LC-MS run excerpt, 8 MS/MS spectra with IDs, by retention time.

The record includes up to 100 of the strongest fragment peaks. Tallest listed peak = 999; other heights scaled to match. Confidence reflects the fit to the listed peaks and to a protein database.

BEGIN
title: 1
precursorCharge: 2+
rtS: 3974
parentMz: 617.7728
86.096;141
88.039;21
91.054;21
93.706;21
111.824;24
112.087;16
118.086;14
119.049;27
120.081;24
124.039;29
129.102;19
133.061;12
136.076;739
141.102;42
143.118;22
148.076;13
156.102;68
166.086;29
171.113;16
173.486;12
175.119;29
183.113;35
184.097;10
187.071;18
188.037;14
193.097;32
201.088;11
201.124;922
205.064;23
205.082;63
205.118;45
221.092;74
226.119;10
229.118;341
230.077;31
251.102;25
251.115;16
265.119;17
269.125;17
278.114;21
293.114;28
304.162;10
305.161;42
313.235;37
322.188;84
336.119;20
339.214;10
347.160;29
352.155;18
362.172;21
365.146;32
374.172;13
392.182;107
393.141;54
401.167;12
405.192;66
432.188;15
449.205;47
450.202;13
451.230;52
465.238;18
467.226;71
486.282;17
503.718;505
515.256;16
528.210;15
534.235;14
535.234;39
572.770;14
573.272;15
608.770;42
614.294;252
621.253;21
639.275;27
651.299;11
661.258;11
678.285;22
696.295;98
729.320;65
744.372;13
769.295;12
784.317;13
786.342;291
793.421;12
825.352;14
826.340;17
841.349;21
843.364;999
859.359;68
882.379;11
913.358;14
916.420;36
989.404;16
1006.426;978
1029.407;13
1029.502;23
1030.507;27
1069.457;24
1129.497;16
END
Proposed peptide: DIYGGDYERF
Confidence: 0.99
Matched peaks: imm. L/I = 86.10, a1 = 88.04, imm. R-17 = 112.09, imm. F = 120.08, imm. Y = 136.08, y1-18 = 148.08, y1 = 166.09, internal YG-28 = 193.10, a2 = 201.12, internal YG = 221.09, b2 = 229.12, internal GGD = 230.08, internal YE-28 = 265.12, internal YGG = 278.11, internal YE = 293.11, y2-17 = 305.16, y2 = 322.19, internal GDY = 336.12, b3-18 = 374.17, b3 = 392.18, internal YGGD = 393.14, b4 = 449.21, y3 = 451.23, y8(2+) = 503.72, b9(2+) = 535.23, precursor-18(2+) = 608.77, y4 = 614.29, b6 = 621.25, y5 = 729.32, b7 = 784.32, y6 = 786.34, y7-18 = 825.35, y7-17 = 826.34, y7 = 843.36, b8 = 913.36, y8-17 = 989.40, y8 = 1006.43, b9 = 1069.46

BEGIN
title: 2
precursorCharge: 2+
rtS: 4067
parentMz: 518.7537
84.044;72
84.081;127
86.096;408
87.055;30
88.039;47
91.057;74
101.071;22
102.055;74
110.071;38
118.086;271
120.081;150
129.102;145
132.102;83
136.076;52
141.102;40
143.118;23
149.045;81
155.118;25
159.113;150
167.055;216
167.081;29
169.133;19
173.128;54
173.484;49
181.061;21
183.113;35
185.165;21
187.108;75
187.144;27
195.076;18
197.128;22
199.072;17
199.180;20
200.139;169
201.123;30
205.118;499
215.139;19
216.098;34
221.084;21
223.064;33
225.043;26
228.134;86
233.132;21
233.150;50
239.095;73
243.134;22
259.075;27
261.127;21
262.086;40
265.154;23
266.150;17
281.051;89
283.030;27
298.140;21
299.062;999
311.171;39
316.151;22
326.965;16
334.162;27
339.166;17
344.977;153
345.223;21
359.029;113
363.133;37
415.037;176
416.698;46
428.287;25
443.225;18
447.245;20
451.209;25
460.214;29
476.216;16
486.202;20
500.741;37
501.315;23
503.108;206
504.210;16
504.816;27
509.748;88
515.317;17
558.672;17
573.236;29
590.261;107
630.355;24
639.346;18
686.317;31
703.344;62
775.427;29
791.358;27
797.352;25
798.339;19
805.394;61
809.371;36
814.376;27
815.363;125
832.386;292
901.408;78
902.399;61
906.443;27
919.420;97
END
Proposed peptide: NLTNM(ox)LESV
Confidence: 0.98
Matched peaks: imm. E-18 = 84.04, imm. L/I = 86.10, a1 = 87.06, imm. E = 102.06, y1 = 118.09, y2-18 = 187.11, a2 = 200.14, y2 = 205.12, b2 = 228.13, b3-18 = 311.17, y3-18 = 316.15, y3 = 334.16, internal TNM(ox) = 363.13, b4 = 443.23, y4 = 447.25, internal LTNM(ox) = 476.22, internal NM(ox)LE = 504.21, precursor-18(2+) = 509.75, b5-17 = 573.24, b5 = 590.26, b6-64 = 639.35, b6-17 = 686.32, b6 = 703.34, y7-18 = 791.36, y7 = 809.37, b7-18 = 814.38, b7-17 = 815.36, b7 = 832.39, b8-18 = 901.41, b8-17 = 902.40, b8 = 919.42

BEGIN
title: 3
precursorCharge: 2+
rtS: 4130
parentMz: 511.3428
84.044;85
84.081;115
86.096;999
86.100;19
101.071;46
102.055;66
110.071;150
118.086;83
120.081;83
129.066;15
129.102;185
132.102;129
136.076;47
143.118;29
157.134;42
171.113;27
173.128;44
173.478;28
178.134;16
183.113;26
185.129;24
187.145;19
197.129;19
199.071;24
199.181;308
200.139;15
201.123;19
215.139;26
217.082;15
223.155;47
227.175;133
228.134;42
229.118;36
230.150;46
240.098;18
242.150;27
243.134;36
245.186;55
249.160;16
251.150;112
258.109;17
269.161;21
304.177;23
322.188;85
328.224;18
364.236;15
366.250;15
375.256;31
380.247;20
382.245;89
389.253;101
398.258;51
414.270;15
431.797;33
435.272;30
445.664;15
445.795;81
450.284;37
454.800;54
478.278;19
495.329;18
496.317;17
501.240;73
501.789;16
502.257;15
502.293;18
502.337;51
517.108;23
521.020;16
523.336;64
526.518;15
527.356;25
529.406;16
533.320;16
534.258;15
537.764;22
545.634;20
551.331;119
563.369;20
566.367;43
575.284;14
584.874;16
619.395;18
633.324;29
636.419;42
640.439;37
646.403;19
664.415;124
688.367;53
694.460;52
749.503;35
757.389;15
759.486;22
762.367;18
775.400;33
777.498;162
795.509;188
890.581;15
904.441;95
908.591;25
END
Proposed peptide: LLTKALHLL
Confidence: 0.99
Matched peaks: imm. K-17 = 84.08, imm. L/I = 86.10, imm. H = 110.07, y1 = 132.10, internal AL-28 = 157.13, internal AL = 185.13, internal LT-28 = 187.15, internal LT-18 = 197.13, a2 = 199.18, internal KA = 200.14, internal LT = 215.14, internal LH-28 = 223.16, b2 = 227.18, internal TK = 230.15, y2 = 245.19, internal LH = 251.15, internal ALH = 322.19, b3 = 328.22, y3-18 = 364.24, b7-18(2+) = 380.25, y3 = 382.25, b7(2+) = 389.25, y7(2+) = 398.26, internal LTKA = 414.27, internal ALHL = 435.27, b8(2+) = 445.80, internal KALH = 450.28, y8(2+) = 454.80, y4 = 495.33, precursor-18(2+) = 502.34, b5 = 527.36, y5 = 566.37, b6 = 640.44, y6 = 694.46, a7 = 749.50, b7-18 = 759.49, b7 = 777.50, y7 = 795.51, b8 = 890.58, y8 = 908.59

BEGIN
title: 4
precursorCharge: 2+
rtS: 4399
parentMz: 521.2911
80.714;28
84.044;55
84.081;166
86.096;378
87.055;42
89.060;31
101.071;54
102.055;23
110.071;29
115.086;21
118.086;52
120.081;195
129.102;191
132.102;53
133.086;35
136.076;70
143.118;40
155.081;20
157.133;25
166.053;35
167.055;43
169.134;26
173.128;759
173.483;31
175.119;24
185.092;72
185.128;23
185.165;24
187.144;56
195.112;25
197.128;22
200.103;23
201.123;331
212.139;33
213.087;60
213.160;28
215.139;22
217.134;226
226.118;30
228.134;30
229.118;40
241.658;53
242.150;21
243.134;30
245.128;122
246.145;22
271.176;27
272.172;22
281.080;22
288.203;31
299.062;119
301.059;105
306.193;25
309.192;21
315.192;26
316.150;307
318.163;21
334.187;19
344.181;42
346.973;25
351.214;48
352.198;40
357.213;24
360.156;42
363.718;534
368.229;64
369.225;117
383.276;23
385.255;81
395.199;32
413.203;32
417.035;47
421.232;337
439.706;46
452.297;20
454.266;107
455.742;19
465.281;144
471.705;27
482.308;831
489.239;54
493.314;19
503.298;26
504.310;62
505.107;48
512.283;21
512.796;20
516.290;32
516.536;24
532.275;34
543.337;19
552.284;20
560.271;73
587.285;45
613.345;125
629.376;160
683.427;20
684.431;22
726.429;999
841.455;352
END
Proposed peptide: SLDPFPPRI
Confidence: 0.99
Matched peaks: imm. L/I = 86.10, imm. F = 120.08, y1 = 132.10, a2 = 173.13, internal DP-28 = 185.09, internal PP = 195.11, b2 = 201.12, internal DP = 213.09, internal PF-28 = 217.13, internal LD = 229.12, y4(2+) = 241.66, internal PF = 245.13, y2-17 = 271.18, y2 = 288.20, y5(2+) = 315.19, b3 = 316.15, internal PPR = 351.21, internal DPF = 360.16, y6(2+) = 363.72, y3-17 = 368.23, y3 = 385.26, b4 = 413.20, y7(2+) = 421.23, b8(2+) = 455.74, y4-17 = 465.28, y4 = 482.31, precursor-18(2+) = 512.28, a5 = 532.28, b5 = 560.27, y5 = 629.38, y6 = 726.43, y7 = 841.46

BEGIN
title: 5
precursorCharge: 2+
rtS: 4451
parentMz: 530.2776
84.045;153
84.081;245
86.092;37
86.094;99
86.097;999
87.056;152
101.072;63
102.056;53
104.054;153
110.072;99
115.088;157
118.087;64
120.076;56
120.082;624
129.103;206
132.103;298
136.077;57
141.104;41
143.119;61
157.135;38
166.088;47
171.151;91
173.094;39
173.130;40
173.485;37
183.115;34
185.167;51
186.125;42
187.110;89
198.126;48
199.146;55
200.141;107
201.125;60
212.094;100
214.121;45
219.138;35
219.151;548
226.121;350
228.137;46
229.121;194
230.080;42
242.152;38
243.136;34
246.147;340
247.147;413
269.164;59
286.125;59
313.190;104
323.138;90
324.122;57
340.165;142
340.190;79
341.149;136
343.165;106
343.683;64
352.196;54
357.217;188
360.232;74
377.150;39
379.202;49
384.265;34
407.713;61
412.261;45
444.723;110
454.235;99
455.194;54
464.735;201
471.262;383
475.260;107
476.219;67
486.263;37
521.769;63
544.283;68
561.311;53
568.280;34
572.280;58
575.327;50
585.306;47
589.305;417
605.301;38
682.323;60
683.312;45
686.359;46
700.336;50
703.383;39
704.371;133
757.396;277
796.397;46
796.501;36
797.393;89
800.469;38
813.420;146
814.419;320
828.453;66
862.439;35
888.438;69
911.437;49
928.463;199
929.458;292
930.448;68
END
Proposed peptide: FVIDNPQNI
Confidence: 0.99
Matched peaks: imm. Q-17 = 84.05, imm. L/I = 86.10, imm. N = 87.06, imm. Q = 101.07, imm. F = 120.08, y1 = 132.10, internal PQ-28 = 198.13, a2 = 219.15, internal PQ = 226.12, y2-18 = 228.14, y2-17 = 229.12, internal DN = 230.08, y2 = 246.15, b2 = 247.15, internal NPQ = 340.17, internal IDN = 343.17, b3 = 360.23, y4-17 = 454.24, internal DNPQ = 455.19, y4 = 471.26, b4 = 475.26, precursor-17(2+) = 521.77, a5 = 561.31, y5-17 = 568.28, b5-17 = 572.28, y5 = 585.31, b5 = 589.31, y6-18 = 682.32, y6-17 = 683.31, b6 = 686.36, y6 = 700.34, b7-17 = 797.39, y7 = 813.42, b7 = 814.42, b8-17 = 911.44, b8 = 928.46
Looks chimeric with: VVNVYEPQL, 2+, precursor 530.79. Ions: b2 = 199.15, b3 = 313.19, y3 = 357.22, b4 = 412.26, y4 = 486.26, b5 = 575.33, b6 = 704.37, y7 = 862.44

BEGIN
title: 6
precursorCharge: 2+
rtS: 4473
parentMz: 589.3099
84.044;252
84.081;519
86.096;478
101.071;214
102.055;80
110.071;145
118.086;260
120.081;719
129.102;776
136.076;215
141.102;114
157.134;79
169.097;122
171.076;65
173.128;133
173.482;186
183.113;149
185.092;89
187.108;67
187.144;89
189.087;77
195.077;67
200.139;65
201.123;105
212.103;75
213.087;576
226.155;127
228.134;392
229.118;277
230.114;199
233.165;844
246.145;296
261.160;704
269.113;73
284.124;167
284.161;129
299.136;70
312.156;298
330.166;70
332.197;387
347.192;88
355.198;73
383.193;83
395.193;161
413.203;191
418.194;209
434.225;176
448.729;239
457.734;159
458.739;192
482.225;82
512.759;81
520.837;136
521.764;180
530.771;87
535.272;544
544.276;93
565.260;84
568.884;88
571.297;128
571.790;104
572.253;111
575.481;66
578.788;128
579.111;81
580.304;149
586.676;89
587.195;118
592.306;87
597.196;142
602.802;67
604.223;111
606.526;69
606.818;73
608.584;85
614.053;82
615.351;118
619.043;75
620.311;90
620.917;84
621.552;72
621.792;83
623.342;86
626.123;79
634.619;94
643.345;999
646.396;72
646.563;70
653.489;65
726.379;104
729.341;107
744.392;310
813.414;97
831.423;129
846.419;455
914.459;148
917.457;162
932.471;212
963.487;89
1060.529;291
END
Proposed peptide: FLAPDVTSTQV
Confidence: 0.99
Matched peaks: imm. Q-17 = 84.04, imm. L/I = 86.10, imm. Q = 101.07, y1 = 118.09, imm. F = 120.08, internal AP-28 = 141.10, internal AP = 169.10, internal TS-18 = 171.08, internal VT-28 = 173.13, internal VT-18 = 183.11, internal PD-28 = 185.09, internal TS = 189.09, internal VT = 201.12, internal TQ-18 = 212.10, internal PD = 213.09, y2-18 = 228.13, y2-17 = 229.12, internal TQ = 230.11, a2 = 233.17, y2 = 246.15, b2 = 261.16, internal APD = 284.12, internal PDV = 312.16, y3-17 = 330.17, b3 = 332.20, y3 = 347.19, internal APDV = 383.19, internal PDVT = 413.20, internal TSTQ = 418.19, y4 = 434.23, y5 = 535.27, b5 = 544.28, precursor-18(2+) = 580.30, a6 = 615.35, b6 = 643.35, b7-18 = 726.38, b7 = 744.39, b8-18 = 813.41, b8 = 831.42, y8 = 846.42, b9-18 = 914.46, y9 = 917.46, b9 = 932.47, b10 = 1060.53

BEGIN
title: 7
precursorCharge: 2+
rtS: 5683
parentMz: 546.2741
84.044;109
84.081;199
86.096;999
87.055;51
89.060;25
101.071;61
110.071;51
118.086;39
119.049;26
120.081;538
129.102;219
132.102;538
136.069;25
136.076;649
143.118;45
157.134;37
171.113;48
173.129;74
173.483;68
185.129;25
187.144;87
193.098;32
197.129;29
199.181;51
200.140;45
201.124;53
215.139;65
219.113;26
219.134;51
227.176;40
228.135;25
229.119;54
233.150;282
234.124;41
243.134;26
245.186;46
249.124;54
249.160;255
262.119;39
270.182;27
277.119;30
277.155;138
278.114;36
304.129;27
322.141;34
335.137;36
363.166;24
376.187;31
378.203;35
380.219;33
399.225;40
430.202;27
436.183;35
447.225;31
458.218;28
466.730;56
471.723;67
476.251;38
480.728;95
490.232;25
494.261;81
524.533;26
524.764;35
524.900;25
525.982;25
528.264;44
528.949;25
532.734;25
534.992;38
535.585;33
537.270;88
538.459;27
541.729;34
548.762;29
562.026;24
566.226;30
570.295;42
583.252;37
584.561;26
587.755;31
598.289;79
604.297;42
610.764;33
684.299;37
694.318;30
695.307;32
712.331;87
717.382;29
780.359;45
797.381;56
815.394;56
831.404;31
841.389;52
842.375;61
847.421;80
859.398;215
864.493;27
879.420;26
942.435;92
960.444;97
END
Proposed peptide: YLTGYNFTL
Confidence: 0.99
Matched peaks: imm. L/I = 86.10, imm. N = 87.06, imm. F = 120.08, y1 = 132.10, imm. Y = 136.08, y2-18 = 215.14, y2 = 233.15, internal NF-28 = 234.12, internal FT = 249.12, a2 = 249.16, internal NF = 262.12, b2 = 277.16, internal YN = 278.11, internal TGY-18 = 304.13, internal TGY = 322.14, internal GYN = 335.14, internal NFT = 363.17, b3 = 378.20, y3 = 380.22, internal TGYN = 436.18, y4-18 = 476.25, y4 = 494.26, precursor-18(2+) = 537.27, a5 = 570.30, b5 = 598.29, b6-18 = 694.32, b6-17 = 695.31, b6 = 712.33, y7-18 = 797.38, y7 = 815.39, a7 = 831.40, b7-18 = 841.39, b7-17 = 842.38, b7 = 859.40, b8-18 = 942.44, b8 = 960.44

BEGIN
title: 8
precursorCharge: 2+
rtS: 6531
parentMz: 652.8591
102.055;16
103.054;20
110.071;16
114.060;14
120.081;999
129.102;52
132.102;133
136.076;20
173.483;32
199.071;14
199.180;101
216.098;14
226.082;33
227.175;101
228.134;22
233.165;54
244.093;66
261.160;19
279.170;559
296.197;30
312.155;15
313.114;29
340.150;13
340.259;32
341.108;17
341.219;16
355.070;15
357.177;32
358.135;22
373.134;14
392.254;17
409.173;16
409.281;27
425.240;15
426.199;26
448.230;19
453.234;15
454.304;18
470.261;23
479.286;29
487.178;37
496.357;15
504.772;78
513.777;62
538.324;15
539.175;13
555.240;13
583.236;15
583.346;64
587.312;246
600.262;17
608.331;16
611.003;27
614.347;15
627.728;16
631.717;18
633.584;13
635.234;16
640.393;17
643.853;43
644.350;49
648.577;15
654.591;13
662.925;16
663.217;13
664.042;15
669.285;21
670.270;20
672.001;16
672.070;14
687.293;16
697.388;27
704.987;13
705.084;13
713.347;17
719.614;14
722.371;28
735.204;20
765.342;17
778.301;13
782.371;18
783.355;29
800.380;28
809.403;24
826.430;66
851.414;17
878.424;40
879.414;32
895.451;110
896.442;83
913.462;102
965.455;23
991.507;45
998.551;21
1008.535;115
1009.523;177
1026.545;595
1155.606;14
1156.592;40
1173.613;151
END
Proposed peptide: LLLNENESLFL
Confidence: 0.99
Matched peaks: imm. E = 102.06, imm. F = 120.08, y1 = 132.10, a2 = 199.18, internal NE-28 = 216.10, internal NE-18 = 226.08, b2 = 227.18, internal LN = 228.13, internal NE = 244.09, y2-18 = 261.16, y2 = 279.17, b3 = 340.26, internal LLN = 341.22, internal LNE = 357.18, internal NEN = 358.14, internal ENE = 373.13, y3 = 392.25, b4 = 454.30, internal LLNE = 470.26, y4 = 479.29, internal NENE = 487.18, b5 = 583.35, y5 = 608.33, precursor-18(2+) = 643.85, precursor-17(2+) = 644.35, b6 = 697.39, y6 = 722.37, b7-17 = 809.40, b7 = 826.43, y7 = 851.41, b8-18 = 895.45, b8-17 = 896.44, b8 = 913.46, y8 = 965.46, a9 = 998.55, b9-18 = 1008.54, b9-17 = 1009.52, b9 = 1026.55, b10-18 = 1155.61, b10-17 = 1156.59, b10 = 1173.61

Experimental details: The material is from Homo sapiens. Conditions of this sample: run type: fraction series; strain: SK-N-MC expressing HLA-A*02:01; material: cells; health: Ewing sarcoma; treatment: interferon gamma; dose: 100 IU/mL; time: 24 h; extract: HLA class I peptides (bb7.2 immunoprecipitation); fraction: 9. The peptides were analyzed without enzymatic digestion. MS instrument: Orbitrap Fusion | fragmentation: HCD.